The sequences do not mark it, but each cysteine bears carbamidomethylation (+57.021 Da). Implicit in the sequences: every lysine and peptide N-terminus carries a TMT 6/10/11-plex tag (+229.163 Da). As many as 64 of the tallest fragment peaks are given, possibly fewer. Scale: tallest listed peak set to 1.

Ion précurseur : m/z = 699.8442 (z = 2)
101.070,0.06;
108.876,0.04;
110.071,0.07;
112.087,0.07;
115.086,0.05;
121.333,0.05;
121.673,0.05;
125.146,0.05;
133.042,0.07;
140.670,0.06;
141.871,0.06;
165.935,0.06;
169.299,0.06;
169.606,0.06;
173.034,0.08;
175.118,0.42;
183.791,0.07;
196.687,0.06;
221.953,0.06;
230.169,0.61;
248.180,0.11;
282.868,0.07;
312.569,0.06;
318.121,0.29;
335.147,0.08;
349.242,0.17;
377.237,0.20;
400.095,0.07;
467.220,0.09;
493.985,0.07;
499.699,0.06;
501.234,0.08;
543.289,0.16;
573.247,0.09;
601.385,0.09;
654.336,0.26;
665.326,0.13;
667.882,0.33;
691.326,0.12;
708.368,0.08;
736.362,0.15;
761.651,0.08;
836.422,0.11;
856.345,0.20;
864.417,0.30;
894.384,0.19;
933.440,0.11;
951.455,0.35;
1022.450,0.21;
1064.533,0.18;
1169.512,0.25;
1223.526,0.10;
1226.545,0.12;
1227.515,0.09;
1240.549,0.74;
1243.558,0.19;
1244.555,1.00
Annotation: 230.169 is cleaved tag; 175.118 is y(1); 951.455 is b(6); 864.417 is b(5); 318.121 is y(2)-NH3; 1022.450 is y(8); 377.237 is b(1); 894.384 is y(7); 1064.533 is b(7); 349.242 is a(1); 736.362 is b(4); 665.326 is b(3); 691.326 is precursor-NH3++; 836.422 is a(5); 933.440 is b(6)-H2O; 335.147 is y(2); 708.368 is a(4); 112.087 is immonium R-NH3; 133.042 is immonium C(cam); 101.070 is immonium Q
Sequences that fit: {"FQCAQSICR": "confident"}
Mods: only the fixed ones
Elemental formula: C55[13C]4H96N17[15N]O17S2
Theoretical neutral mass: 1397.6747 Da
Precursor mass error: -0.6 ppm
Explained intensity: 43%
Neutral mass: 1397.674 Da
Order not shown by the fragments: none

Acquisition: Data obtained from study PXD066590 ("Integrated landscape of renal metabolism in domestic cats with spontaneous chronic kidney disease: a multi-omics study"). Species sampled: Felis catus. Sample conditions: material: kidney cortex. The digest was prepared with trypsin. Instrument = Orbitrap Fusion Lumos.